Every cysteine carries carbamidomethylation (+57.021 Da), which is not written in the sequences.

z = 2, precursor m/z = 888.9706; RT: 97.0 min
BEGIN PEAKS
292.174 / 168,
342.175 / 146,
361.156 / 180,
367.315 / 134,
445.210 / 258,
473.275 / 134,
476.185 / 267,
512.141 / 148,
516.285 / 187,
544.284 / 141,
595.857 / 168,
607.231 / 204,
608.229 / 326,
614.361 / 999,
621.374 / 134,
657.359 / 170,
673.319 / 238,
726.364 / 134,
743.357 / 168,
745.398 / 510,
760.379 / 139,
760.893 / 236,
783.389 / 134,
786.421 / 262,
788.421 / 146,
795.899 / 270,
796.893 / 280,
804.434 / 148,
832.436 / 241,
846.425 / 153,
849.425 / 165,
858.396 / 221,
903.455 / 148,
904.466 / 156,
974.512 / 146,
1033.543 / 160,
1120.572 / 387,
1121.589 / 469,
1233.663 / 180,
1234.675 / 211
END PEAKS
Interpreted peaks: 614.361 is y5; 745.398 is y6 +M; 1120.572 is y9 +FDL; 1233.663 is y10 +L; 544.284 is b5; 657.359 is b6 +L; 804.434 is b7 +F; 786.421 is b7-H2O; 516.285 is a5; 445.210 is EMAI internal; 1234.675 is y10 M+1
First choice: VEMAILFDLMPTQIR
Conf.: 90%
Modified residues: none; Chemical formula: C80H133N19O22S2; Theoretical neutral mass: 1775.9314 Da; Mass error: -2.7 ppm; Explained intensity: 38%; Cleavages seen: 5 of 14; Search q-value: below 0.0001; Precursor neutral mass: 1775.927 Da

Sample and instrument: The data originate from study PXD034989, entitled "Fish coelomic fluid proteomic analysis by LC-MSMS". Digested with trypsin. Data acquired on timsTOF Pro.